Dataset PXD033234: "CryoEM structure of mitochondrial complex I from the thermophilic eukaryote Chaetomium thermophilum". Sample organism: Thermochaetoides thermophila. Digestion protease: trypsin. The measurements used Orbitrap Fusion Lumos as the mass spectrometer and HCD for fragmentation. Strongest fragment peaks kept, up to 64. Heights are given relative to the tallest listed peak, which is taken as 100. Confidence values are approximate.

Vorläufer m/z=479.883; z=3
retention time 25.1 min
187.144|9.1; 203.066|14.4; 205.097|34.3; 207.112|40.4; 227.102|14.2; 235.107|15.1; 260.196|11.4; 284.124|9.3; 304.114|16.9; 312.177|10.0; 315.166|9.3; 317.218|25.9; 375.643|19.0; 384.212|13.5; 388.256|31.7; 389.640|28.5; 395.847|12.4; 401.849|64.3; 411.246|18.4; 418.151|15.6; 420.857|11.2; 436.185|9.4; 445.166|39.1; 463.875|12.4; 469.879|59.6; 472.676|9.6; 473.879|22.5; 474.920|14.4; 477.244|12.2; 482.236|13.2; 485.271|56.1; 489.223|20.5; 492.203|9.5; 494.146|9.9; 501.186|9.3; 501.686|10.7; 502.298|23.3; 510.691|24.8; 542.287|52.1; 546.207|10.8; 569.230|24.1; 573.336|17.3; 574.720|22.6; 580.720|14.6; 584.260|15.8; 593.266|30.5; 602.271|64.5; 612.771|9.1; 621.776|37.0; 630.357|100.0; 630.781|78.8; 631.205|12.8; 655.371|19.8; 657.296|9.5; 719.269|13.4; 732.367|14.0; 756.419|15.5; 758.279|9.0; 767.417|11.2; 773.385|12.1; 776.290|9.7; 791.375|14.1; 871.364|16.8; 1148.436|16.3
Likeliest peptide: FSPEADHGANAGLK plus an aluminium ion in place of three protons (+23.958 Da), site not determined
Certainty: 90%
Precursor neutral mass: 1436.627 Da
Peak labels:
187.144|9.1 = ?; 203.066|14.4 = ?; 205.097|34.3 = ?; 207.112|40.4 = a(2); 227.102|14.2 = ?; 235.107|15.1 = b(2); 260.196|11.4 = y(2); 284.124|9.3 = ?; 304.114|16.9 = ?; 312.177|10.0 = ?; 315.166|9.3 = ?; 317.218|25.9 = y(3); 375.643|19.0 = ?; 384.212|13.5 = y(8)++; 388.256|31.7 = y(4); 389.640|28.5 = ?; 395.847|12.4 = ?; 401.849|64.3 = y(12)+++; 411.246|18.4 = ?; 418.151|15.6 = ?; 420.857|11.2 = ?; 436.185|9.4 = ?; 445.166|39.1 = ?; 463.875|12.4 = ?; 469.879|59.6 = ?; 472.676|9.6 = ?; 473.879|22.5 = p-H2O+++; 474.920|14.4 = ?; 477.244|12.2 = ?; 482.236|13.2 = ?; 485.271|56.1 = y(5)-NH3; 489.223|20.5 = y(10)++; 492.203|9.5 = ?; 494.146|9.9 = ?; 501.186|9.3 = ?; 501.686|10.7 = ?; 502.298|23.3 = y(5); 510.691|24.8 = ?; 542.287|52.1 = ?; 546.207|10.8 = ?; 569.230|24.1 = ?; 573.336|17.3 = y(6); 574.720|22.6 = ?; 580.720|14.6 = b(12)-H2O++; 584.260|15.8 = ?; 593.266|30.5 = y(12)-H2O++; 602.271|64.5 = y(12)++; 612.771|9.1 = ?; 621.776|37.0 = ?; 630.357|100.0 = y(7); 630.781|78.8 = ?; 631.205|12.8 = int. PEAD[Cation:Al]HG; 655.371|19.8 = ?; 657.296|9.5 = ?; 719.269|13.4 = ?; 732.367|14.0 = ?; 756.419|15.5 = ?; 758.279|9.0 = ?; 767.417|11.2 = y(8); 773.385|12.1 = ?; 776.290|9.7 = ?; 791.375|14.1 = ?; 871.364|16.8 = ?; 1148.436|16.3 = ?